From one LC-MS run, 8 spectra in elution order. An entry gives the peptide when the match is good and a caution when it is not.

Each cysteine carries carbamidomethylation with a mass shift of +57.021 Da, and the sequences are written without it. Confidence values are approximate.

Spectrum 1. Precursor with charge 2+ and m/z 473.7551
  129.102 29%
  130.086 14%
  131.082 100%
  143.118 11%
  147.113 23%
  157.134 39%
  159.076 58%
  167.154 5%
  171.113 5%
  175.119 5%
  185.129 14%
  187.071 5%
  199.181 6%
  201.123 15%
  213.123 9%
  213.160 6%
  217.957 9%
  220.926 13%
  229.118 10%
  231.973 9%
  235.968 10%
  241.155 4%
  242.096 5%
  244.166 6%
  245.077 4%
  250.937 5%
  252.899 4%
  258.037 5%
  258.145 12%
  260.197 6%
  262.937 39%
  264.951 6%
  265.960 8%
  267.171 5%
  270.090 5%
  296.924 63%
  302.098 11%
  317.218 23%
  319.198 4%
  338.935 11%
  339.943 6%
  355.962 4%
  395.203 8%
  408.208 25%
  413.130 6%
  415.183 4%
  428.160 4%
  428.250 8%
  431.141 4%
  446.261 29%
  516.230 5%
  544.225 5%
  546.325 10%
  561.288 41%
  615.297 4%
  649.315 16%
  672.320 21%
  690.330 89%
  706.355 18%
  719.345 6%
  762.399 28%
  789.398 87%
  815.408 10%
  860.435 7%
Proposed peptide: KEEERQK
P(correct): 65%
Other candidates: something else [35%]
Measured neutral mass: 945.496 Da
Assignments: 129.102 -> y1-H2O | 130.086 -> y1-NH3 | 147.113 -> y1 | 258.145 -> b2 | 516.230 -> b4 | 672.320 -> b5

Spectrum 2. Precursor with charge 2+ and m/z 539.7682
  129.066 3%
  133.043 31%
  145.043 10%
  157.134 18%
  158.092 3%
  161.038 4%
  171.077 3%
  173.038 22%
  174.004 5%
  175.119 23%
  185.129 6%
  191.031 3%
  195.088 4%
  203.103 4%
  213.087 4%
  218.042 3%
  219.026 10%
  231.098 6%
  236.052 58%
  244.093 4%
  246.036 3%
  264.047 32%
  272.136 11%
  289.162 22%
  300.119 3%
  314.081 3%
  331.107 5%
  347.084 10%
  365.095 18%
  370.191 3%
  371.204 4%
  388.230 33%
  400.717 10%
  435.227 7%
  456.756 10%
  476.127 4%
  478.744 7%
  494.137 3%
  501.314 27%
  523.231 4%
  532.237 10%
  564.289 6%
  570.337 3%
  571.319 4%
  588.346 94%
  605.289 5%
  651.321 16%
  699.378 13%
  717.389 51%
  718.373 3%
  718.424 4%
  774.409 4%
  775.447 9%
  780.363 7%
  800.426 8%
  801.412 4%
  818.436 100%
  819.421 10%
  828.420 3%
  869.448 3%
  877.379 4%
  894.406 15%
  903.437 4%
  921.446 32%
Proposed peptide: ALNESGNAFR
P(correct): 90%
Other candidates: none
Bonds covered: 5 of 9
Source protein: Zinc finger protein 840 (ZNF840P, A6NDX5)
Measured neutral mass: 1077.522 Da
Assignments: 157.134 -> a2 | 158.092 -> y1-NH3 | 175.119 -> y1 | 185.129 -> b2 | 564.289 -> y5 | 651.321 -> y6 | 780.363 -> y7 | 877.379 -> y8-NH3 | 894.406 -> y8

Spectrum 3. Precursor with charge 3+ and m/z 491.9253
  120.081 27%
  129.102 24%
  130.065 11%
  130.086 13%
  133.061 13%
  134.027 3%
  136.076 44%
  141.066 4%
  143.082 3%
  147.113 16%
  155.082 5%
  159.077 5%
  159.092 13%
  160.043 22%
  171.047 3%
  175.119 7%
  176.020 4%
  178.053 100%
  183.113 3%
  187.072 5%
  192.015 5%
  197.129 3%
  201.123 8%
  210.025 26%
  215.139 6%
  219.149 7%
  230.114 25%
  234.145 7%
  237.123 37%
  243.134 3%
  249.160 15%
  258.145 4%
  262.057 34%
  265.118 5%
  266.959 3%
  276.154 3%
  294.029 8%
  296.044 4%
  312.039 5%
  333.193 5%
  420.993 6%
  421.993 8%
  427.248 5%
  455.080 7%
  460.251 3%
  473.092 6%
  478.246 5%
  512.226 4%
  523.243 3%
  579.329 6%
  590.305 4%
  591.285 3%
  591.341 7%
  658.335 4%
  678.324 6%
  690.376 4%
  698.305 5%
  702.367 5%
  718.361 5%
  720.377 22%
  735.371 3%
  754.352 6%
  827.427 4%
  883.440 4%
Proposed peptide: YLEIQHVEVESK
P(correct): 90%
Other candidates: none
Bonds covered: 4 of 11
Source protein: NACHT, LRR and PYD domains-containing protein 8 (NLRP8, Q86W28)
Measured neutral mass: 1472.754 Da
Assignments: 129.102 -> y1-H2O | 130.086 -> y1-NH3 | 136.076 -> imm(Y) | 147.113 -> y1 | 234.145 -> y2 | 249.160 -> a2 | 478.246 -> y8^2+ | 590.305 -> y10-H2O^2+ | 827.427 -> y7
Likely co-fragmented peptide: HYGPGWVSMANAGK (3+, m/z 492.24): 460.251 -> y5 | 512.226 -> b5 | 678.324 -> y7 | 698.305 -> b6

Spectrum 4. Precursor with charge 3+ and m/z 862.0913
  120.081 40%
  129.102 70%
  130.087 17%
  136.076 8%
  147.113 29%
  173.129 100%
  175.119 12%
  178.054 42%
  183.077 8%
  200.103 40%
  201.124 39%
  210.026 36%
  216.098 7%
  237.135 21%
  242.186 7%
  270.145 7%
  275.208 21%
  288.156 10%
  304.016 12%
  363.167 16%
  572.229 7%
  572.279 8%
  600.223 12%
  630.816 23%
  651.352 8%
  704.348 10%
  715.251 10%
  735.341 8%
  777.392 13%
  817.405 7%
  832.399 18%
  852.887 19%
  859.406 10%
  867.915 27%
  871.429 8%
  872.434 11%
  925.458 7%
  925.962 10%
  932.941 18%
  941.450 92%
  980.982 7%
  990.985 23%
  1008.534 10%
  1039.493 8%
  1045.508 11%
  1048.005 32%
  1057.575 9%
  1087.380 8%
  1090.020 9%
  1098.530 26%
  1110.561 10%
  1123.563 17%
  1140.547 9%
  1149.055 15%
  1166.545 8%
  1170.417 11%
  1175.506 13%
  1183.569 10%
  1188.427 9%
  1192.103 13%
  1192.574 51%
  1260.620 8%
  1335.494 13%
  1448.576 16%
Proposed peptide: SLSTTNVFACSDRPTVIYSSNHK
P(correct): 99%
Other candidates: none
Bonds covered: 12 of 22
Source protein: DNA damage-binding protein 1 (DDB1, Q16531)
Measured neutral mass: 2583.252 Da
Assignments: 120.081 -> imm(F) | 129.102 -> y1-H2O | 130.087 -> y1-NH3 | 136.076 -> imm(Y) | 147.113 -> y1 | 173.129 -> a2 | 201.124 -> b2 | 216.098 -> int. TN | 270.145 -> b3-H2O | 288.156 -> b3 | 572.279 -> y5 | 651.352 -> y11^2+ | 735.341 -> y6 | 832.399 -> y14^2+ | 859.406 -> y15-NH3^2+ | 867.915 -> y15^2+ | 925.458 -> b17^2+ | 925.962 -> b17^2+ 13C | 932.941 -> y16-NH3^2+ | 941.450 -> y16^2+ | 990.985 -> y17^2+ | 1039.493 -> y18-NH3^2+ | 1048.005 -> y18^2+ | 1090.020 -> y19-NH3^2+ | 1098.530 -> y19^2+ | 1140.547 -> y20-NH3^2+ | 1149.055 -> y20^2+ | 1183.569 -> y21-H2O^2+ | 1192.574 -> y21^2+

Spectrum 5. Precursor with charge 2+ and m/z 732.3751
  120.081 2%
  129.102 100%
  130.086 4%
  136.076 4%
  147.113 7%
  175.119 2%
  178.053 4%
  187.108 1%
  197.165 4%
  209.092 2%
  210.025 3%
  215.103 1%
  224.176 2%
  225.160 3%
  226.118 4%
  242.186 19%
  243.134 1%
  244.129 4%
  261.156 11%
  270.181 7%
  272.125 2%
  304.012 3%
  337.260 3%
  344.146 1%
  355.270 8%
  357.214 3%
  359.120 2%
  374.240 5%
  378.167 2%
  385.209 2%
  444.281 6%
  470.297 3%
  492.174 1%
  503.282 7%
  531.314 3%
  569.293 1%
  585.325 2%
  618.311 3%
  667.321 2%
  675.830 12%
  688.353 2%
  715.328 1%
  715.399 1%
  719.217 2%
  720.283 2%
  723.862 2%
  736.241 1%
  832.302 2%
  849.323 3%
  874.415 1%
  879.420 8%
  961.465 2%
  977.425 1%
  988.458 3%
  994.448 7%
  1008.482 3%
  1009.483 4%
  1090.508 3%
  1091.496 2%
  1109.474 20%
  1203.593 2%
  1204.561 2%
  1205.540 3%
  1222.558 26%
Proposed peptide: LKIDDFNDELNK
P(correct): 99%
Other candidates: none
Bonds covered: 10 of 11
Source protein: NACHT, LRR and PYD domains-containing protein 2 (NLRP2, Q9NX02)
Measured neutral mass: 1462.736 Da
Assignments: 120.081 -> imm(F) | 129.102 -> y1-H2O | 130.086 -> y1-NH3 | 147.113 -> y1 | 224.176 -> b2-H2O | 225.160 -> b2-NH3 | 242.186 -> b2 | 243.134 -> int. EL | 244.129 -> y2-NH3 | 261.156 -> y2 | 337.260 -> b3-H2O | 344.146 -> int. IDD | 355.270 -> b3 | 357.214 -> y3-NH3 | 359.120 -> int. NDE | 374.240 -> y3 | 470.297 -> b4 | 492.174 -> int. DDFN | 503.282 -> y4 | 585.325 -> b5 | 618.311 -> y5 | 667.321 -> y11-NH3^2+ | 675.830 -> y11^2+ | 715.328 -> y6-NH3 | 723.862 -> precursor-NH3^2+ | 879.420 -> y7 | 961.465 -> b8 | 977.425 -> y8-NH3 | 994.448 -> y8 | 1090.508 -> b9 | 1109.474 -> y9 | 1203.593 -> b10 | 1205.540 -> y10-NH3 | 1222.558 -> y10

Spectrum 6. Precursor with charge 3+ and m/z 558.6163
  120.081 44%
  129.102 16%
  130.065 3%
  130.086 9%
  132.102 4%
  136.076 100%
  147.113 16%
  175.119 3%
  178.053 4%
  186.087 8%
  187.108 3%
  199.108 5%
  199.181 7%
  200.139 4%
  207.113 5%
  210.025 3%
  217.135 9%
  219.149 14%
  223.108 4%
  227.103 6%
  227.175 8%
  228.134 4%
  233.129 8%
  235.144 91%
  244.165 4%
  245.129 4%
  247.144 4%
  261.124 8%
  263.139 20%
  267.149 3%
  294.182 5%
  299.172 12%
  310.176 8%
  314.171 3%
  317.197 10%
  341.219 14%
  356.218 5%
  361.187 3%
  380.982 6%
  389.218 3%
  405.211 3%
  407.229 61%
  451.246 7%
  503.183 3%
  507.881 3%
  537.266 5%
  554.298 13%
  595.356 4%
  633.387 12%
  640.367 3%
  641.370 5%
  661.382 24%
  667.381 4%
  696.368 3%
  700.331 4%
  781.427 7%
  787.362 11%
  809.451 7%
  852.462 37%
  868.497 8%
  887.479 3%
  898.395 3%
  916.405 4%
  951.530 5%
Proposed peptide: FFRPLPESYDQFK
P(correct): 99%
Other candidates: none
Bonds covered: 8 of 12
Source protein: Poly(A)-specific ribonuclease PNLDC1 (PNLDC1, Q8NA58)
Measured neutral mass: 1672.827 Da
Assignments: 120.081 -> imm(F) | 129.102 -> y1-H2O | 130.086 -> y1-NH3 | 136.076 -> imm(Y) | 147.113 -> y1 | 267.149 -> a2 | 294.182 -> y2 | 405.211 -> y3-NH3 | 451.246 -> b3 | 537.266 -> y4 | 633.387 -> a5 | 661.382 -> b5 | 700.331 -> y5 | 787.362 -> y6 | 887.479 -> b7 | 898.395 -> y7-H2O | 916.405 -> y7
Likely co-fragmented peptide: YVANLFPYK (2+, m/z 557.80): 263.139 -> b2 | 310.176 -> y2 | 407.229 -> y3 | 554.298 -> y4 | 667.381 -> y5 | 781.427 -> y6 | 852.462 -> y7 | 951.530 -> y8

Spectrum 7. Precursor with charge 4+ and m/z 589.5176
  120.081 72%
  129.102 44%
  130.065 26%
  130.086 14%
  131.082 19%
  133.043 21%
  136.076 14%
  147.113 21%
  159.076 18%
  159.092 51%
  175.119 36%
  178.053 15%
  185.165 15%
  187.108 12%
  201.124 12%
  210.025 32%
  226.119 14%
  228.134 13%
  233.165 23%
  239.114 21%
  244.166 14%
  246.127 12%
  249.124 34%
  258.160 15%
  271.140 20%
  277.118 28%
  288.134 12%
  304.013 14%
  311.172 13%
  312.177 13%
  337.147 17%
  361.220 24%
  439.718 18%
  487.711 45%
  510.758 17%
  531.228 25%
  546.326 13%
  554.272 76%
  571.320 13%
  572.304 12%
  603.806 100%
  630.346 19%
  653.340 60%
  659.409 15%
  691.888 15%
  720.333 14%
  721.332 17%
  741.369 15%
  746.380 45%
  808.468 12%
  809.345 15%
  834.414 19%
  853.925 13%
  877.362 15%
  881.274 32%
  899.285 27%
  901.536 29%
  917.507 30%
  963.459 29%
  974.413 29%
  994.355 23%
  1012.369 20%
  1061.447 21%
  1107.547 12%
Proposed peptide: SASPHDVDLCLVSPCEFEHR
P(correct): 90%
Other candidates: none
Bonds covered: 7 of 19
Source protein: Microtubule-associated protein 1S (MAP1S, Q66K74)
Measured neutral mass: 2354.041 Da
Assignments: 120.081 -> imm(F) | 131.082 -> a2 | 133.043 -> imm(C(cam)) | 159.076 -> b2 | 175.119 -> y1 | 312.177 -> y2 | 487.711 -> y7^2+ | 531.228 -> y8^2+ | 809.345 -> b8 | 877.362 -> y6 | 974.413 -> y7 | 1061.447 -> y8

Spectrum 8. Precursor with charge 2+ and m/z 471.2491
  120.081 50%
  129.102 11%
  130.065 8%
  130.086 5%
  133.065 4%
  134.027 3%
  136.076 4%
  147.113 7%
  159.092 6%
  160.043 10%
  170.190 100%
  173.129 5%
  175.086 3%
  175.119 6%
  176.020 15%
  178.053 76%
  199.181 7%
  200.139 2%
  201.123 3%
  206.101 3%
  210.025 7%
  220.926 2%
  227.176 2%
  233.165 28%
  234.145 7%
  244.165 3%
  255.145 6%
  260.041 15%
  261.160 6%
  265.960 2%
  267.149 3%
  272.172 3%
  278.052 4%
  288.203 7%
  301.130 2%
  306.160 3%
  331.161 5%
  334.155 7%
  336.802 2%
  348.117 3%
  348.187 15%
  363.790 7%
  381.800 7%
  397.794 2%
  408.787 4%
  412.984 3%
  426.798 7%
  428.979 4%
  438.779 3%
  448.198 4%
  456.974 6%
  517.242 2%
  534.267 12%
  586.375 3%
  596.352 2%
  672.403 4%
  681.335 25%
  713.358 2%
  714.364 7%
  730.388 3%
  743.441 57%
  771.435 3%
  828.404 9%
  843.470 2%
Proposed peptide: LFFWNSK
P(correct): 99%
Other candidates: none
Bonds covered: 6 of 6
Source protein: Cytoplasmic aconitate hydratase (ACO1, P21399)
Measured neutral mass: 940.484 Da
Assignments: 120.081 -> imm(F) | 129.102 -> y1-H2O | 130.086 -> y1-NH3 | 147.113 -> y1 | 159.092 -> imm(W) | 233.165 -> a2 | 234.145 -> y2 | 261.160 -> b2 | 331.161 -> y3-NH3 | 348.187 -> y3 | 448.198 -> int. FWN | 517.242 -> y4-NH3 | 534.267 -> y4 | 681.335 -> y5 | 828.404 -> y6

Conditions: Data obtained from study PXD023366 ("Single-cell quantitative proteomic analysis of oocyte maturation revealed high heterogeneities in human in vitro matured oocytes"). The sample originates from Homo sapiens. Sample details: material: oocyte (single cell); time: germinal vesicle stage; treatment: none (immature). The peptides result from digestion with trypsin. Mass spectrometer: Q Exactive HF. Fragmentation method: HCD.